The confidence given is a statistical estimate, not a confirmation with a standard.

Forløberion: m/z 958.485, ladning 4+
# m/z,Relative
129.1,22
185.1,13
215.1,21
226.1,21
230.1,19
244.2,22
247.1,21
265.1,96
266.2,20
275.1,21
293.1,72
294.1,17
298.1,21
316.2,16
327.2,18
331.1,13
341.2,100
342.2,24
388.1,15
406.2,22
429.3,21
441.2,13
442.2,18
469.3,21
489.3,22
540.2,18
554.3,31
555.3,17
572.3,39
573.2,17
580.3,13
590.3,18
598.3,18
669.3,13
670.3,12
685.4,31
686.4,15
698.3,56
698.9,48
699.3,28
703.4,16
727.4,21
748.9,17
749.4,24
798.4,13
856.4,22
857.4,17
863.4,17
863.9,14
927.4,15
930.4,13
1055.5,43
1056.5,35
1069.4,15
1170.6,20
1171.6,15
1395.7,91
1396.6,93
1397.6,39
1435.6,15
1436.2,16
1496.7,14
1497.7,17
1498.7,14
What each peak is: 129.1 y1-H2O; 226.1 y2-H2O; 244.2 y2; 265.1 a2; 275.1 b2-H2O; 293.1 b2; 341.2 y3; 388.1 b3-H2O; 406.2 b3; 469.3 y4; 489.3 b4-H2O; 580.3 y5-H2O or a5; 590.3 b5-H2O; 598.3 y5; 698.3 y12++; 703.4 b6-H2O; 727.4 y6; 748.9 y13++; 856.4 y7; 863.4 y15++; 1069.4 y9 or y29-H2O+++; 1170.6 y10; 1171.6 y10 isotope; 1395.7 y12; 1396.6 y12 isotope; 1435.6 y26++; 1496.7 y13; 1497.7 y13 isotope
Top candidate: EYITTLIKPQSESSANETLTQTPQTNVEEEKPPK
How sure: very likely
Alternative assignments: none found
PTMs: none
Share of listed intensity explained: 54%
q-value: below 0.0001
Protein match: Tetratricopeptide TPR_2 (Tery_3314, Q10ZA6)
Position in protein: 156-189
Taxon: Trichodesmium erythraeum

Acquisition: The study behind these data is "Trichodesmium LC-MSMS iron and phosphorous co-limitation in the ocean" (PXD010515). This one is from Trichodesmium erythraeum IMS101. Cleaved with trypsin. These spectra were measured on Orbitrap Fusion. Fragment m/z values are accurate only to about 0.5.